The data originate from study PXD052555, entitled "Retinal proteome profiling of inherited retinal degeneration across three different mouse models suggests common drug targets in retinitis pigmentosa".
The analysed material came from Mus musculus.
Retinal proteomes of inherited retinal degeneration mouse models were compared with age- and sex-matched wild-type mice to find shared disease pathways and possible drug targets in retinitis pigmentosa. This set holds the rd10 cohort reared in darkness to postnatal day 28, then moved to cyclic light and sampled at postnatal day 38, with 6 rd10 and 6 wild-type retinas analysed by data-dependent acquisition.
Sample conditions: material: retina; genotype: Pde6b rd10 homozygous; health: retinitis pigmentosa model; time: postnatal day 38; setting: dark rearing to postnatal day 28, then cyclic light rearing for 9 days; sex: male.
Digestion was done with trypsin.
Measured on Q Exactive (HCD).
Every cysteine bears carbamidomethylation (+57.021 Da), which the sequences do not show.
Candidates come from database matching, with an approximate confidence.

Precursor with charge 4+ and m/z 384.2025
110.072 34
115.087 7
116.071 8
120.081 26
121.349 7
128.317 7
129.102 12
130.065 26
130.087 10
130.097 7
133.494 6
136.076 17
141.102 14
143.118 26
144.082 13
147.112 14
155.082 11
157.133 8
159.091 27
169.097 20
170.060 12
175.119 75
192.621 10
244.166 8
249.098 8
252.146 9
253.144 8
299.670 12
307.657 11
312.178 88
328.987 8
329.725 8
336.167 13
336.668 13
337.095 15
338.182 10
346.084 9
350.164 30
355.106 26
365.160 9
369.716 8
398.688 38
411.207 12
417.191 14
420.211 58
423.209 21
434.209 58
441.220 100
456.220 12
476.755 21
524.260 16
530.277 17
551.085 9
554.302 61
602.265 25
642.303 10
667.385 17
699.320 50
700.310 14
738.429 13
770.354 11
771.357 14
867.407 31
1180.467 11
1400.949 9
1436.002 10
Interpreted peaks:
- 441.220: y3+
- 312.178: y2+
- 175.119: y1+
- 554.302: y4+
- 434.209: b8++
- 699.320: b6+
- 398.688: b7++
- 110.072: imm. H
- 867.407: b8+
- 350.164: b6++
- 159.091: imm. W
- 423.209: y3-H2O+
- 169.097: int PA
- 667.385: y5+
- 141.102: int PA-CO
- 738.429: y6+
- 456.220: b4+
- 155.082: int GP
- 338.182: y11++++
- 642.303: b5+
- 369.716: y6++
ID: PSRDWGPALLEHR
Confidence in the match: high, 99%
Mods: none
Theoretical neutral mass: 1532.7848 Da
Precursor mass error: -2.5 ppm
Intensity explained: 54%
Bonds covered: 10 of 12
Organism: Mus musculus
Observed mass: 1532.781 Da
Stretches of unproven order: P1-S2, R3-D4